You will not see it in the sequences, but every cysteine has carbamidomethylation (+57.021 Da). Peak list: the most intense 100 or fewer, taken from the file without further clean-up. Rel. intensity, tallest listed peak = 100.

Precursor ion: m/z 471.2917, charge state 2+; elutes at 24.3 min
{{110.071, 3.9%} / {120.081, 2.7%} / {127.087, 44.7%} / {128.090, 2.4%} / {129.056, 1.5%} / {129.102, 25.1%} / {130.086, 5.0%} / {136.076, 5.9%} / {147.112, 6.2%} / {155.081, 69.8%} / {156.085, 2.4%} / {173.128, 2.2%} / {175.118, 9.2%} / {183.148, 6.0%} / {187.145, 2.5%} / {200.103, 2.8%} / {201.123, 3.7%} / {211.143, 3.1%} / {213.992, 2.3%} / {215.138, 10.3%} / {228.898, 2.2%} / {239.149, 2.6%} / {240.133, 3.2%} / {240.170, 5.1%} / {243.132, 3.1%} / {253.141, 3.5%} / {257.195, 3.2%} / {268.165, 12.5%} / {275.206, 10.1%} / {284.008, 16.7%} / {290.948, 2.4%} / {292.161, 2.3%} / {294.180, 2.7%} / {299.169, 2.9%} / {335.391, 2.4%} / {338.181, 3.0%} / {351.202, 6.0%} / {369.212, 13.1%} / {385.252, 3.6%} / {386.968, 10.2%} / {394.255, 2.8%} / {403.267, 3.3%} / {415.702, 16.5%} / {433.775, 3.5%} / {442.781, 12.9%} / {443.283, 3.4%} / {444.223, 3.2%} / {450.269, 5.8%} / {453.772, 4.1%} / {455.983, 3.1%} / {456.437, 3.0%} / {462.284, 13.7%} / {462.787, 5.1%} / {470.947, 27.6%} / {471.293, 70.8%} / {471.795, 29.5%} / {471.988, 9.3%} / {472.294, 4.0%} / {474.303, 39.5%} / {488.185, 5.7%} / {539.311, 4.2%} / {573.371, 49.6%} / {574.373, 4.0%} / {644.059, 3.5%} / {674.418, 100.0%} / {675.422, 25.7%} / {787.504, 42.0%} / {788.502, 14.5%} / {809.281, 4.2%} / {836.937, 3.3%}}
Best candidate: GPLTVAQKK, probability 99%
Elemental formula: C42H76N12O12
Calculated monoisotopic mass: 940.5706 Da
Precursor mass error: -1.8 ppm
Matched intensity: 81%
Bonds covered: 8 of 8
From protein: Exosome complex component 10 (EXOSC10, Q01780)
Protein's organism: Homo sapiens
Neutral mass: 940.569 Da
Order not fixed by the main ion series: none
Annotated peaks:
- 674.42: y6
- 471.29: precursor^2
- 155.08: b2
- 573.37: y5
- 127.09: a2
- 787.50: y7
- 474.30: y4
- 471.80: precursor^2 iso1
- 675.42: y6 iso1
- 129.10: y1-H2O
- 788.50: y7 iso1
- 462.28: precursor-H2O^2
- 369.21: b4
- 442.78: y8^2
- 268.17: b3
- 215.14: internal LT
- 275.21: y2
- 147.11: y1
- 351.20: b4-H2O
- 183.15: internal PL-CO
- 450.27: b5-H2O
- 240.17: a3
- 462.79: precursor-H2O^2 iso1
- 130.09: y1-NH3
- 539.31: b6
- 472.29: precursor^2 iso2
- 574.37: y5 iso1
- 201.12: internal TV
- 385.25: y7-H2O^2
- 433.78: y8-H2O^2
- 443.28: y8^2 iso1
- 403.27: y3
- 257.20: y2-H2O
- 211.14: internal PL
- 299.17: internal VAQ
- 394.26: y7^2
- 200.10: internal AQ
- 187.15: internal LT-CO
- 128.09: a2 iso1
- 156.09: b2 iso1
- 173.13: internal TV-CO

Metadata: The sample material stems from Homo sapiens. The enzyme used for digestion was trypsin. These are HCD spectra.